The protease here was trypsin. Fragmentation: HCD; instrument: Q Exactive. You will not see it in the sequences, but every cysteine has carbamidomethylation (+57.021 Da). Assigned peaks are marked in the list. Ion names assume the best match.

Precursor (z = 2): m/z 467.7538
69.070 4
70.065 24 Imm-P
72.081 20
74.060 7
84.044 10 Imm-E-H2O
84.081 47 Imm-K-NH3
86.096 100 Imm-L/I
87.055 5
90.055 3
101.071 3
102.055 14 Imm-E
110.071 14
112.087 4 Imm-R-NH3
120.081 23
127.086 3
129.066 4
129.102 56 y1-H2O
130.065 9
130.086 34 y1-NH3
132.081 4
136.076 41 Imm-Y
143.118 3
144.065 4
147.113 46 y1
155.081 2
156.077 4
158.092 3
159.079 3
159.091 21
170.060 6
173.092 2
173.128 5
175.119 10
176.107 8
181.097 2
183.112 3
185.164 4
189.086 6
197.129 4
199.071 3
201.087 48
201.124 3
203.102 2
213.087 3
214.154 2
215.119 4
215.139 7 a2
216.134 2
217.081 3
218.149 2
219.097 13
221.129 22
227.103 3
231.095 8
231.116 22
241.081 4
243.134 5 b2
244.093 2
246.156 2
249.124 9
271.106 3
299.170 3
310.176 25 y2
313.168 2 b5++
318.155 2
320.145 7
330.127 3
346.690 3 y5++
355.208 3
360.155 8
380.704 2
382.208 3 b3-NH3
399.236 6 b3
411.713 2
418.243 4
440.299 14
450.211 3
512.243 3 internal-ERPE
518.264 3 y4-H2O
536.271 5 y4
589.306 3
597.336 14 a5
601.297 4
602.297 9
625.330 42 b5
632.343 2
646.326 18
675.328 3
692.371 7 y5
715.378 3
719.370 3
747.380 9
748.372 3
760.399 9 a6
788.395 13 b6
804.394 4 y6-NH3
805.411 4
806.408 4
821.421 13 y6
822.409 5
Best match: IERPEYK (fairly high, 95%)
Modifications: none | Mass error: +1.1 ppm | Bonds covered: 5 of 6 | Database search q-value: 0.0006 | Observed mass: 933.493 Da | Order not shown by the fragments: P4-E5